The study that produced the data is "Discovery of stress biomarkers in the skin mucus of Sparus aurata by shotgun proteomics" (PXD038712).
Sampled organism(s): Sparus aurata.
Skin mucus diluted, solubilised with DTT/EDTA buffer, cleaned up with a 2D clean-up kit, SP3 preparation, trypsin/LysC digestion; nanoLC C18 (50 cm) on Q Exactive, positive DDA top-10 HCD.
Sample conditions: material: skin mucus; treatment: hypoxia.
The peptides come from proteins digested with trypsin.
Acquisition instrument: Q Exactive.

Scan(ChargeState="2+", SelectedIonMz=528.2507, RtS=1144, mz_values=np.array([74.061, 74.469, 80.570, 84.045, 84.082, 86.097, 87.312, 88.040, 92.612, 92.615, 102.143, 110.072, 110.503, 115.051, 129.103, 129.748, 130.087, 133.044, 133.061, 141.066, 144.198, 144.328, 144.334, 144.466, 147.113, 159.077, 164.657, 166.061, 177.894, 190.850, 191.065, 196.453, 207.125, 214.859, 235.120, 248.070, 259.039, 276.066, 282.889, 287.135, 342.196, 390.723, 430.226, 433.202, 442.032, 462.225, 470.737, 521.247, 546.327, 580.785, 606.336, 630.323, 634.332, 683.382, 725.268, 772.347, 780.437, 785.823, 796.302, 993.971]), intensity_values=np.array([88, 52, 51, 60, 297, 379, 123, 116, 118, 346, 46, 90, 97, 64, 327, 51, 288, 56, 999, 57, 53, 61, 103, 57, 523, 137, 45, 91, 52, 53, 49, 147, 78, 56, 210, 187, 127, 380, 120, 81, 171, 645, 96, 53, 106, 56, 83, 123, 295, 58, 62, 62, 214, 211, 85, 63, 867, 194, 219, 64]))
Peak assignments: y1 +K = 147.113; y5 = 546.327; y6 +H = 683.382; y6++ = 342.196; y7 +P = 780.437; y7++ = 390.723; y8++ +C(+57.02) = 470.737; b2 +DC(+57.02) = 276.066; b6 = 725.268; b7 +A = 796.302; y1-H2O = 129.103; y1-NH3 = 130.087; y8-NH3++ = 462.225; a1 = 88.040; a2 = 248.070; internal PH-CO = 207.125; internal PH = 235.120; internal SQA = 287.135; internal PHSQA = 521.247; internal PHSQAL = 634.332; immonium Q-NH3 = 84.045; immonium K-NH3 = 84.082; immonium L/I = 86.097; immonium H = 110.072; immonium C(cam) = 133.044
First choice: DC(+57.02)PHSQALK, secure
PTMs: carbamidomethylation on C2; Formula: C43H70N14O15S; Theoretical neutral mass: 1054.4866 Da; Precursor error: +0.3 ppm; Matched intensity: 60%; Bond coverage: 7 of 8; Protein match: Anterior gradient 2 (AGR2, A0A671U4C8); Position in protein: 93-101; Protein's organism: Sparus aurata; Precursor neutral mass: 1054.487 Da; Order taken from the database: S5-Q6